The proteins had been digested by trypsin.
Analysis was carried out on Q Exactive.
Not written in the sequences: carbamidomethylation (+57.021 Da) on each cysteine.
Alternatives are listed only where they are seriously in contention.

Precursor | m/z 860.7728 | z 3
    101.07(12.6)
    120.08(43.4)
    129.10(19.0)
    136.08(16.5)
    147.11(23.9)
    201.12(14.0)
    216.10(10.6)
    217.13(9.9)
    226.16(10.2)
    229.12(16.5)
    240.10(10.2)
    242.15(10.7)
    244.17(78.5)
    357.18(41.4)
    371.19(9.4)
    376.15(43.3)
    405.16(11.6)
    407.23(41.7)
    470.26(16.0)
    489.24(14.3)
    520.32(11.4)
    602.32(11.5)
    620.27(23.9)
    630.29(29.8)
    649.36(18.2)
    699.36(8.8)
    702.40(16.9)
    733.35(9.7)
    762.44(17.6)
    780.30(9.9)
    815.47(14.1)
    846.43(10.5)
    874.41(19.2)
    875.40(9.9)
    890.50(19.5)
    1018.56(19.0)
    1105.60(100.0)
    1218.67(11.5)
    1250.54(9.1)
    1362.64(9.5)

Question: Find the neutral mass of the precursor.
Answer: 2579.297 Da, the result of (m/z minus 1.00728) times 3.

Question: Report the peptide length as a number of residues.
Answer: A total of 21 residues.

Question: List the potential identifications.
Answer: VEQLCPFPYDLISQQLELYPK (99%)

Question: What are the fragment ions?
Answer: 147.11 [y(1)]; 244.17 [y(2)]; 407.23 [y(3)]; 520.32 [y(4)]; 649.36 [y(5)]; 762.44 [y(6)]; 890.50 [y(7)]; 1018.56 [y(8)]; 1105.60 [y(9)]; 1218.67 [y(10)]; 229.12 [b(2)]; 357.18 [b(3)]; 470.26 [b(4)]; 630.29 [b(5)]; 874.41 [b(7)]; 1362.64 [b(11)]; 129.10 [y(1)-H2O]; 226.16 [y(2)-H2O]; 201.12 [a(2)]; 216.10 [SQ internal]; 242.15 [QL internal]; 371.19 [EQL internal]; 376.15 [PYD internal]; 405.16 [CPF internal]; 489.24 [PYDL internal]; 602.32 [PYDLI internal]; 620.27 [PFPYD internal]; 120.08 [F immonium]; 136.08 [Y immonium]